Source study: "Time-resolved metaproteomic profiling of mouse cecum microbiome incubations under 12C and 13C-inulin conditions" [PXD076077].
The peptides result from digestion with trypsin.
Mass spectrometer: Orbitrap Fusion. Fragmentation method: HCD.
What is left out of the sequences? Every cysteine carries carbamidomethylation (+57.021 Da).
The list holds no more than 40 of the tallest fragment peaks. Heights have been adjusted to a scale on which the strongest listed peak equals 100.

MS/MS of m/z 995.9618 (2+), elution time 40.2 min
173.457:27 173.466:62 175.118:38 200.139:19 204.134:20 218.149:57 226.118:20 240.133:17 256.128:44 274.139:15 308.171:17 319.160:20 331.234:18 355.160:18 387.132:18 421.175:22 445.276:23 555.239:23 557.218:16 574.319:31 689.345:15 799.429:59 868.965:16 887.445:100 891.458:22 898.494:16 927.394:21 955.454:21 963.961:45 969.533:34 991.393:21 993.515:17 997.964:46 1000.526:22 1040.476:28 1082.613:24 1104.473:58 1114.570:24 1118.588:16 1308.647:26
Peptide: SSVM(+15.99)FDGHNLPTDENLAK, probability 99%
Chemical formula: C84H131N23O31S; Matched intensity: 52%; Backbone bonds with an ion: 11 of 17; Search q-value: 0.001; Order taken from the database: S1-V3, F5-D6, G7-H8, P11-T12, A17-K18
Interpreted peaks: 200.14 y2-H2O, 218.15 y2, 256.13 b3-H2O, 274.14 b3, 331.23 y3, 421.18 b4, 445.28 y4, 557.22 int(PTDEN), 574.32 y5, 689.35 y6, 887.45 y8, 927.39 b9-CH4SO, 963.96 prec-CH4SO++, 991.39 b9, 1000.53 y9, 1040.48 b10-CH4SO, 1104.47 b10, 1114.57 y10, 1308.65 y12